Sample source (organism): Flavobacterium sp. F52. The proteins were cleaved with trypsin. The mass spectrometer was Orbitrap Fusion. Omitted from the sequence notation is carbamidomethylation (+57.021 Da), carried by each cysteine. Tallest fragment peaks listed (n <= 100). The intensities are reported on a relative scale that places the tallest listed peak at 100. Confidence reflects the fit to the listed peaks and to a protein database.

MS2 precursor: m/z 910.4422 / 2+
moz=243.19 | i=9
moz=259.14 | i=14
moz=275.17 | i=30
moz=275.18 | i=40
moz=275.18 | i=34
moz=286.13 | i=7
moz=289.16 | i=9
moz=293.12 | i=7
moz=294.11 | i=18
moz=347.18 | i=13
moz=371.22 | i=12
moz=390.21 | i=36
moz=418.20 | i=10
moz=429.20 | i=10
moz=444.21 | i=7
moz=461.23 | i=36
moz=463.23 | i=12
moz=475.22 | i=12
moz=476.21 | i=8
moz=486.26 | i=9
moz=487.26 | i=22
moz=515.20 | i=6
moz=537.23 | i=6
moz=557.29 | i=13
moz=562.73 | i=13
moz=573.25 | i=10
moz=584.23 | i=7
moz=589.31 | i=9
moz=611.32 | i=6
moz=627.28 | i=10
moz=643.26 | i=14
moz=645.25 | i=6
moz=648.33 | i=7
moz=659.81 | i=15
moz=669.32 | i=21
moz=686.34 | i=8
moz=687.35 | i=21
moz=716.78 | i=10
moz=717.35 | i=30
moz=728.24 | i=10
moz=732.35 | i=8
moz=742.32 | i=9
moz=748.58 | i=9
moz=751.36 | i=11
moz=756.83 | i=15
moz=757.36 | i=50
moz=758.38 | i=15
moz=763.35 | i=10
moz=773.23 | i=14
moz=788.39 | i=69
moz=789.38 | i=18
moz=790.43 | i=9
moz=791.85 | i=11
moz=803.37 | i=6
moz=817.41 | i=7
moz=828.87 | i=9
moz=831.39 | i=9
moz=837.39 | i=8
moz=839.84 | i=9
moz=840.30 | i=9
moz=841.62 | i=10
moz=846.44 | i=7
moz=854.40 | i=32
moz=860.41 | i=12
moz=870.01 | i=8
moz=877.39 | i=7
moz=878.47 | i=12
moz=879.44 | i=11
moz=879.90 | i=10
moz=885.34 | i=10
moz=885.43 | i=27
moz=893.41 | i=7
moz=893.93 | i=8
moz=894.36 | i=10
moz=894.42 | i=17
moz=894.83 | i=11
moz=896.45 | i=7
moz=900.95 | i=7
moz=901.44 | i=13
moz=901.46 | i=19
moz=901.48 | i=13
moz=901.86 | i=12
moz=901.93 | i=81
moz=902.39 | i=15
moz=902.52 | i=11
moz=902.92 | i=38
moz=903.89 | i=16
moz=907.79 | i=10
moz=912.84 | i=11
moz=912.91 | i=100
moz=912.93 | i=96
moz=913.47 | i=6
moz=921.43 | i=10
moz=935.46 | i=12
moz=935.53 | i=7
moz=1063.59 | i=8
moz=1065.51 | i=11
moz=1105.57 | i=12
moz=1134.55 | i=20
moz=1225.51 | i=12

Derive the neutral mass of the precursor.
1818.870 Da; that is (m/z − 1.00728) times 2.

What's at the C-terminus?
Lysine, i.e. K.

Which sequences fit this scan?
IKEDAEAQFAQQADQK - 0.98

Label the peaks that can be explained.
275.17 is y2, 371.22 is b3, 418.20 is int. AQFA, 444.21 is y4-NH3, 461.23 is y4, 486.26 is b4, 557.29 is b5, 669.32 is b6-NH3, 686.34 is b6, 717.35 is y6, 757.36 is b7, 788.39 is y7, 828.87 is b15-NH3^2+, 837.39 is b15^2+, 885.43 is b8, 901.44 is prec-H2O^2+, 901.93 is prec-NH3^2+, 935.46 is y8, 1134.55 is y10